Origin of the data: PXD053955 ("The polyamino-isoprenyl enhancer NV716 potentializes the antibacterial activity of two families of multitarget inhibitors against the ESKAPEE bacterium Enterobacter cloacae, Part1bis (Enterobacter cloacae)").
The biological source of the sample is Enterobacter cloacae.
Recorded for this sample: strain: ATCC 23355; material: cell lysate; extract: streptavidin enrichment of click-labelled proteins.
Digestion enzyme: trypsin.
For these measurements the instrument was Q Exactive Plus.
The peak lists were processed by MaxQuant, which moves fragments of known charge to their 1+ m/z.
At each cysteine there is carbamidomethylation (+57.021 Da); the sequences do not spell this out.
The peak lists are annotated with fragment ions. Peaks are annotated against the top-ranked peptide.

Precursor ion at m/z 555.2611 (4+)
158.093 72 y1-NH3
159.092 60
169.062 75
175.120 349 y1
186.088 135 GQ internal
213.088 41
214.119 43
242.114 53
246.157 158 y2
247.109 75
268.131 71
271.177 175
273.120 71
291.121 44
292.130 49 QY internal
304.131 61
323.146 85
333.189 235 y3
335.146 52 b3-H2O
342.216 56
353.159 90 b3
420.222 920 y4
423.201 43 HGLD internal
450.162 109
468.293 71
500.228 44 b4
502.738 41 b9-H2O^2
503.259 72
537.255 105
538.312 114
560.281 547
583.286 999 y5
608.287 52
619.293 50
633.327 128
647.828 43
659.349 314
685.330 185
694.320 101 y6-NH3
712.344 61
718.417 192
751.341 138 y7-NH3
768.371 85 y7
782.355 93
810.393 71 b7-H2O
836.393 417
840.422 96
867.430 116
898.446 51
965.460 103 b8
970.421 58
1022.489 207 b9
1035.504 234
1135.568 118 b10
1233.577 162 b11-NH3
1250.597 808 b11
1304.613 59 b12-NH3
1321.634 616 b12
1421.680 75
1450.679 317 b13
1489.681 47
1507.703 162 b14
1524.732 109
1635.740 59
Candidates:
- NTHFQTVHGLDAEGQYSSAR | confident
PTMs: none; Chemical formula: C94H140N30O33; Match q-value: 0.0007; Source protein: serine-type D-Ala-D-Ala carboxypeptidase (dacA, A0A7H8UMW0); Species: Enterobacter cloacae; Observed mass: 2217.015 Da; Residues whose order the peaks leave open: N1-H3, Q5-H8